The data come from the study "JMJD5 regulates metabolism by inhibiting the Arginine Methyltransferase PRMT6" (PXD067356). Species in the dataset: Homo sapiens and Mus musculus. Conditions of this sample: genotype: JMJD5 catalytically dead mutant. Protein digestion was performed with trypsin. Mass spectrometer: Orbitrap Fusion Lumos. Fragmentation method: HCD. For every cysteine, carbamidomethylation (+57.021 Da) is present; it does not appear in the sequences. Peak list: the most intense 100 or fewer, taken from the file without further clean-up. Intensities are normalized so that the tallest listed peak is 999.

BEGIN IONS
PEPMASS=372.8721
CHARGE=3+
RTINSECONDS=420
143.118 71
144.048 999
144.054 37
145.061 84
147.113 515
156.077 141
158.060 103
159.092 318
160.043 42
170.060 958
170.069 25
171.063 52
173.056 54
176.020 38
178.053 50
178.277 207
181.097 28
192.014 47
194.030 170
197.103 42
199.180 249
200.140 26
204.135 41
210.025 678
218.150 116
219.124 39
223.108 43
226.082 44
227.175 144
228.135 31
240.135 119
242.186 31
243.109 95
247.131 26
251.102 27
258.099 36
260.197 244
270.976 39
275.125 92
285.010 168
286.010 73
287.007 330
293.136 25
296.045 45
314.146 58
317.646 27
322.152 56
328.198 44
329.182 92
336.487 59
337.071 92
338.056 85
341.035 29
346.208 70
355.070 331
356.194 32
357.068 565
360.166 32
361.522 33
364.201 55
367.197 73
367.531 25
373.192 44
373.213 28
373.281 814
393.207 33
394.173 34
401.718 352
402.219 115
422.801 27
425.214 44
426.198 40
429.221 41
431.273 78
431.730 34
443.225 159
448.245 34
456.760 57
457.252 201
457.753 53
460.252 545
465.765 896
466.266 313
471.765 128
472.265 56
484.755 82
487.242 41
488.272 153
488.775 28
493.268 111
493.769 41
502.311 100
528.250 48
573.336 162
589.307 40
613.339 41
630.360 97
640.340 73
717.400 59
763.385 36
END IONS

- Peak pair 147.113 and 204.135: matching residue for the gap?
  They sit 57.022 apart, and that matches glycine (G) (residue mass 57.021).

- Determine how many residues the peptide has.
  The peptide has 10 residues.

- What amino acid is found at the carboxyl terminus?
  K, that is, lysine.

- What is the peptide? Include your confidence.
  WGRSQAARGK
Confidence: 99%

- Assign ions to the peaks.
  147.113: y(1), 204.135: y(2), 431.273: y(4), 502.311: y(5), 717.400: y(7), 465.765: y(9)(2+), 487.242: b(4), 613.339: y(6)-NH3, 456.760: y(9)-H2O(2+), 457.252: y(9)-NH3(2+), 367.197: p-NH3(3+), 429.221: internal GRSQ, 159.092: imm. W, 367.531: p-NH3(3+) M+1, 457.753: y(9)-NH3(2+) M+1, 466.266: y(9)(2+) M+1
Probable second peptide in the scan: DGLNQAK (2+, m/z 373.20): 173.056: b(2), 218.150: y(2), 346.208: y(3), 460.252: y(4), 573.336: y(5), 630.360: y(6)